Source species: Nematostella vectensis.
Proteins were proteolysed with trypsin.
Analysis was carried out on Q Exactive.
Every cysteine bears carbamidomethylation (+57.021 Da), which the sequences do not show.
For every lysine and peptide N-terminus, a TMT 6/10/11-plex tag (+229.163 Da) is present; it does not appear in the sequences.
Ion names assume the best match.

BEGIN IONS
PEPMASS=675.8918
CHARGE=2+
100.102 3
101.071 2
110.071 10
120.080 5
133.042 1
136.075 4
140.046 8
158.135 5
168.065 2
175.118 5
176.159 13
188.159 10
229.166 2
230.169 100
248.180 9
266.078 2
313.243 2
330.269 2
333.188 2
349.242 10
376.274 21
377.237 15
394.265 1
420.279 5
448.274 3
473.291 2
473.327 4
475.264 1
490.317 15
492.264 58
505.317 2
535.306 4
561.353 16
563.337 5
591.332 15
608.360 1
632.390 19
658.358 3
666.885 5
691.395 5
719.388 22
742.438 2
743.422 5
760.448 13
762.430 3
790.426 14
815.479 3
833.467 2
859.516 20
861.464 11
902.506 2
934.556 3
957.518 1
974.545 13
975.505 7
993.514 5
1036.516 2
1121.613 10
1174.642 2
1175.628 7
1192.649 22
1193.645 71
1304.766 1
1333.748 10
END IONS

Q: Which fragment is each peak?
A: {"376.27": "y1", "490.32": "y2", "561.35": "y3", "632.39": "y4", "760.45": "y5", "859.52": "y6", "974.55": "y7", "377.24": "b1", "492.26": "b2", "591.33": "b3", "719.39": "b4", "790.43": "b5", "861.46": "b6", "975.51": "b7", "473.29": "y2-NH3", "743.42": "y5-NH3", "349.24": "a1", "563.34": "a3", "691.40": "a4", "762.43": "a5", "833.47": "a6", "666.89": "prec-H2O++", "101.07": "imm Q", "120.08": "imm F", "230.17": "cleaved tag"}

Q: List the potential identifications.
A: FDVQAANK
Chance of being right: 0.99

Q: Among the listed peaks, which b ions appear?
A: b1, b2, b3, b4, b5, b6 and b7.

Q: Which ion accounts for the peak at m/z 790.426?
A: m/z 790.426, ion b5, the first 5 residues (FDVQA), charge 1+.

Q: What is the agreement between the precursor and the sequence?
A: Calculation gives m/z 675.8927, hence an error of -1.4 ppm.